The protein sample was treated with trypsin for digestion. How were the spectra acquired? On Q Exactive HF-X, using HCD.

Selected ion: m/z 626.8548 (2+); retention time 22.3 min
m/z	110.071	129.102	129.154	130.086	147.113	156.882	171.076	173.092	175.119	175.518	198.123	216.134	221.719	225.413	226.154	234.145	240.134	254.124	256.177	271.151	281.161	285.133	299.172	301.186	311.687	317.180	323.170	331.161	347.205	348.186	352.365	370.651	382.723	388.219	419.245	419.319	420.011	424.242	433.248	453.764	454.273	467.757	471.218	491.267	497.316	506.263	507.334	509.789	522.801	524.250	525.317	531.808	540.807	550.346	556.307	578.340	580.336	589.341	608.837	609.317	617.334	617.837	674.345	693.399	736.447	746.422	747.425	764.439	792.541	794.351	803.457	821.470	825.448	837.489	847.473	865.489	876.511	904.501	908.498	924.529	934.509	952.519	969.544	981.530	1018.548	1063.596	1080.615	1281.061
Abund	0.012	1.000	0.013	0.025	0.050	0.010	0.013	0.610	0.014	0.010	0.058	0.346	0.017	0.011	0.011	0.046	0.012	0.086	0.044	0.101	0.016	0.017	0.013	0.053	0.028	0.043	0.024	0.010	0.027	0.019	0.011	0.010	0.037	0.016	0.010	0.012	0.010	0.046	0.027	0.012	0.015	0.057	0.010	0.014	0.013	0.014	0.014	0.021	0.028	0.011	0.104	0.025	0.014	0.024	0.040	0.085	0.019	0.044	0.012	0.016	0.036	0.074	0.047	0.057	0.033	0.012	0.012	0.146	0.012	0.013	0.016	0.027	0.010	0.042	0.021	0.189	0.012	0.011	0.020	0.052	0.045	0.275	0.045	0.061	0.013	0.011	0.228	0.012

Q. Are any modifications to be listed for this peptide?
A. Modifications to report: none.

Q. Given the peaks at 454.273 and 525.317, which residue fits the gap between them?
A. For a gap of 71.044, the match is alanine (A), with residue mass 71.037.

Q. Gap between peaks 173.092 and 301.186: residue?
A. The peaks are 128.094 apart, matching lysine (K) with residue mass 128.095.

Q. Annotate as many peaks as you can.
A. y2 173.092; internal SK-H2O 198.123; internal SK 216.134; internal KP 226.154; internal APA 240.134; b2 256.177; internal TSK-H2O 299.172; y3 301.186; b6²⁺ 311.687; internal TSK 317.180; internal AATS 331.161; b7²⁺ 347.205; b8²⁺ 382.723; y4 388.219; b9-H2O²⁺ 424.242; b9²⁺ 433.248; b4 454.273; b10-H2O²⁺ 467.757; a5 497.316; b5 525.317; b11-H2O²⁺ 531.808; b11²⁺ 540.807; internal PAATSK 556.307; b12-H2O²⁺ 580.336; b12²⁺ 589.341; b7 693.399; a8 736.447; b8 764.439; a9 837.489; b9-H2O 847.473; b9 865.489; a10 924.529; b10-H2O 934.509; b10 952.519; b11-NH3 1063.596; b11 1080.615

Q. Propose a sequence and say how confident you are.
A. RVPTAPAATSKPG
Confidence: secure

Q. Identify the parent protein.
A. G2/mitotic-specific cyclin-B1 (CCNB1, P14635), residues 26 to 38.